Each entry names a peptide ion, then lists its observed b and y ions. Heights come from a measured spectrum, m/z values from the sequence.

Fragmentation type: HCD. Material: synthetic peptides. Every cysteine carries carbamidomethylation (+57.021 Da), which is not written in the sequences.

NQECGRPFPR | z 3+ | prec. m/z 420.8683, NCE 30
175.12 6 y1
243.11 5 b2
258.65 9 y4^2+
272.17 11 y2
336.70 3 y5^2+
365.21 43 y6^2+
419.24 3 y3
445.23 100 y7^2+
509.75 73 y8^2+
516.29 29 y4
573.78 19 y9^2+

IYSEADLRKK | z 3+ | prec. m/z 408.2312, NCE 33
147.11 18 y1
272.70 20 y4^2+
275.21 8 y2
277.15 8 b2
330.21 5 y5^2+
365.73 25 y6^2+
430.25 15 y7^2+
431.31 12 y3
473.77 62 y8^2+
544.39 100 y4
555.30 20 y9^2+
659.42 40 y5
730.46 70 y6
859.50 27 y7
946.53 32 y8

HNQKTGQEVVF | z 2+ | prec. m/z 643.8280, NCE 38
166.09 38 y1
252.11 100 b2
265.15 40 y2
305.16 5 b5^2+
333.67 5 b6^2+
380.17 60 b3
397.70 24 b7^2+
462.22 82 b8^2+
508.26 24 b4
511.75 73 b9^2+
561.29 4 b10^2+
609.31 10 b5
666.33 10 b6
794.39 21 b7
923.43 33 b8
1022.50 17 b9
1149.59 2 y10

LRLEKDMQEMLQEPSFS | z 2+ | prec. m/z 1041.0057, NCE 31
253.12 23 y2
270.19 5 b2
340.15 7 y3
383.28 2 b3
437.20 100 y4
507.77 1 b8^2+
512.32 10 b4
566.25 9 y5
572.29 4 b9^2+
637.82 8 b10^2+
640.41 6 b5
694.36 7 b11^2+
755.44 19 b6
758.39 12 b12^2+
807.39 1 y7
822.91 24 b13^2+
871.43 5 b14^2+
886.48 5 b7
914.95 5 b15^2+
988.48 4 b16^2+
1014.54 8 b8
1143.58 13 b9
1274.62 13 b10
1387.71 18 b11
1515.77 18 b12
1644.81 43 b13

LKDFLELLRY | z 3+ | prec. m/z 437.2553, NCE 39
182.08 3 y1
242.19 12 b2
338.18 41 y2
357.21 29 b3
451.27 98 y3
504.28 18 b4
564.35 100 y4
617.37 4 b5
693.39 58 y5
746.41 2 b6
806.48 3 y6
953.55 4 y7
1068.57 2 y8

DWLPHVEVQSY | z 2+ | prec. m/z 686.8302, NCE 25
182.08 42 y1
269.11 100 y2
302.11 63 b2
397.17 12 y3
415.20 14 b3
439.21 1 b7^2+
488.75 4 b8^2+
496.24 4 y4
536.28 1 y9^2+
552.78 12 b9^2+
596.29 15 b10^2+
649.31 3 b5
748.38 7 b6
861.41 2 y7
877.42 15 b7
958.46 24 y8
976.49 29 b8
1071.55 11 y9
1104.55 45 b9
1191.58 9 b10

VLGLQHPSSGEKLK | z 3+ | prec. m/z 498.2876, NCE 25
213.16 11 b2
270.18 1 b3
423.24 2 y8^2+
491.77 3 y9^2+
555.80 2 y10^2+
612.34 2 y11^2+
640.85 100 y12^2+
697.39 23 y13^2+
845.47 6 y8
982.53 1 y9

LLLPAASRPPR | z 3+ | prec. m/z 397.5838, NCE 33
175.12 22 y1
227.18 19 b2
272.17 2 y2
342.20 2 y6^2+
369.22 8 y3
377.72 11 y7^2+
426.25 100 y8^2+
482.79 41 y9^2+
539.33 13 y10^2+
612.36 3 y5
683.39 2 y6
754.43 6 y7
851.48 5 y8